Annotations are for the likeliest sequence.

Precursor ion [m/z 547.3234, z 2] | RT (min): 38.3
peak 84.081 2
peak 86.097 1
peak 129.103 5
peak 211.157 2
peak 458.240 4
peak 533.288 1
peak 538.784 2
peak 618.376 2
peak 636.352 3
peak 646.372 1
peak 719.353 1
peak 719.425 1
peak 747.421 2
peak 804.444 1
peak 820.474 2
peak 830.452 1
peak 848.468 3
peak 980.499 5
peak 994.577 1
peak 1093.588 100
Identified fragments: 533.29 -> b5, 646.37 -> b6, 747.42 -> b7, 848.47 -> b8, 830.45 -> b8-H2O, 618.38 -> a6, 719.43 -> a7, 820.47 -> a8, 84.08 -> imm. K-NH3, 86.10 -> imm. L/I
Peptide matches:
#1 RVYGGLTTKV: 0.90
Precursor mass error: +2.8 ppm
Cleavages seen: 4 of 9
Protein match: Programmed cell death 6-interacting protein (PDCD6IP, Q8WUM4)
Location: 606-615
Taxon: Homo sapiens

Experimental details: This one is from Homo sapiens. Sample details: run type: fraction series; strain: SK-N-MC expressing HLA-A*02:01; material: cells; health: Ewing sarcoma; treatment: untreated; extract: HLA class I peptides (bb7.2 immunoprecipitation); fraction: 6. The peptides were measured without protease digestion. MS instrument: Orbitrap Fusion.